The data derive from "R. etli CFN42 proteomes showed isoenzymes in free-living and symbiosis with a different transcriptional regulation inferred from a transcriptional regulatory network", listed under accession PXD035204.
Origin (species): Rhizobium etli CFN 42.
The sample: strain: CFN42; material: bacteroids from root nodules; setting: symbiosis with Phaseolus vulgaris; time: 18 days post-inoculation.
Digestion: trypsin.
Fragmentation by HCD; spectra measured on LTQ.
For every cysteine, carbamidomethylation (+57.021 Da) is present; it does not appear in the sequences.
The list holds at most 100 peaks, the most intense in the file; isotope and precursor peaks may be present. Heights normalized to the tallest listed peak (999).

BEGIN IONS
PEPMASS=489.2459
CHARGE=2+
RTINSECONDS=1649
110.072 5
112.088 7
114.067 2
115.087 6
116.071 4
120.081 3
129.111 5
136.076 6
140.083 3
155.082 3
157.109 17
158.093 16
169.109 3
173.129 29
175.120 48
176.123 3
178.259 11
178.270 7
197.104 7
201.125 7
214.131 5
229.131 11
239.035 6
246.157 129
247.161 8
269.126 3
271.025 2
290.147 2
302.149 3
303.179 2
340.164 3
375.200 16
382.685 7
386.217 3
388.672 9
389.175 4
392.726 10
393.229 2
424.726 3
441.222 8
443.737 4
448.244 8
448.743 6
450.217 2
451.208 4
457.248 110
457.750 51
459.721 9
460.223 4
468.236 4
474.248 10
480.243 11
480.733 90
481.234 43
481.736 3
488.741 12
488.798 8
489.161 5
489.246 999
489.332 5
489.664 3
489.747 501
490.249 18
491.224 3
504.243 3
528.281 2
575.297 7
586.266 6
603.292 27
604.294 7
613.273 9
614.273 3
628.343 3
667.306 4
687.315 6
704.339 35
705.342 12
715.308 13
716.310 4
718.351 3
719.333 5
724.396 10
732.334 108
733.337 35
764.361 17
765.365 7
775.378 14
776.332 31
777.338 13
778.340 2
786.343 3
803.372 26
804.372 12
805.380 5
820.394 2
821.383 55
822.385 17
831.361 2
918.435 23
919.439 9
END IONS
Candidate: RGPYEEAR (high, 99%)
PTMs: none; Formula: C41H64N14O14; Backbone bonds with an ion: 7 of 7; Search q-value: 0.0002; Species: Rhizobium etli; Neutral mass: 976.477 Da
Matched peaks:
- 112.088: Imm-R-NH3
- 136.076: Imm-Y
- 155.082: int GP
- 157.109: y1-H2O
- 158.093: y1-NH3
- 175.120: y1
- 176.123: y1 iso1
- 197.104: b2-NH3
- 214.131: b2
- 229.131: y2-NH3
- 246.157: y2
- 247.161: y2 iso1
- 302.149: b5++
- 375.200: y3
- 382.685: y6++
- 474.248: b4
- 480.243: precursor-H2O++
- 480.733: precursor-NH3++
- 481.234: precursor-NH3++ iso1
- 481.736: precursor-NH3++ iso2
- 489.246: precursor++
- 489.747: precursor++ iso1
- 490.249: precursor++ iso2
- 504.243: y4
- 575.297: a5
- 586.266: b5-NH3
- 603.292: b5
- 604.294: b5 iso1
- 667.306: y5
- 704.339: a6
- 705.342: a6 iso1
- 715.308: b6-NH3
- 716.310: b6-NH3 iso1
- 732.334: b6
- 733.337: b6 iso1
- 764.361: y6
- 765.365: y6 iso1
- 775.378: a7
- 786.343: b7-NH3
- 803.372: b7
- 804.372: b7 iso1
- 805.380: b7 iso2
- 821.383: y7
- 822.385: y7 iso1